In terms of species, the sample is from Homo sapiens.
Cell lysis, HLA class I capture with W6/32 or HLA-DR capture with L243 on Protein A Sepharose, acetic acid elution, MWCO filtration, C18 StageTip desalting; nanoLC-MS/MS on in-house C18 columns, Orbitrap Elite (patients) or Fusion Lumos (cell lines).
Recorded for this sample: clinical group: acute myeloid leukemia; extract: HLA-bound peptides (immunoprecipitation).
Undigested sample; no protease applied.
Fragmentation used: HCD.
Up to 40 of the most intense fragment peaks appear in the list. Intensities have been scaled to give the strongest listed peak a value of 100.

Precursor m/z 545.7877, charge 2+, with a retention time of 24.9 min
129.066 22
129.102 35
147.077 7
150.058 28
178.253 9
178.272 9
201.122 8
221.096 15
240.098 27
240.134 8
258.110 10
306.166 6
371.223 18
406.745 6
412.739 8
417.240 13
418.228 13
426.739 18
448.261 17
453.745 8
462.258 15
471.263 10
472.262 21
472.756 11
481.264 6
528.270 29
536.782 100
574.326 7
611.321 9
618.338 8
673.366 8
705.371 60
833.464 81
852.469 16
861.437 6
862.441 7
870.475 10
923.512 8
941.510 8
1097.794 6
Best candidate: EQKSRIQAM (confidence 0.99)
Molecular formula: C44H79N15O15S
Precursor error: +0.7 ppm
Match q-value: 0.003
Protein: ADP-ribosylation factor-like protein 6-interacting protein 4 (ARL6IP4, Q66PJ3)
Precursor neutral mass: 1089.561 Da
Residues whose order the peaks leave open: R5-Q7
Ion assignments:
y1: 150.058
y2: 221.096
y5: 618.338
y6: 705.371
y7: 833.464
y7^2: 417.240
y8^2: 481.264
b2: 258.110
b7: 870.475
b8: 941.510
b8^2: 471.263
y8-H2O^2: 472.262
y8-NH3^2: 472.756
b2-H2O: 240.098
b5-H2O: 611.321
b5-H2O^2: 306.166
b7-H2O: 852.469
b7-H2O^2: 426.739
b8-H2O: 923.512
b8-H2O^2: 462.258
precursor-H2O^2: 536.782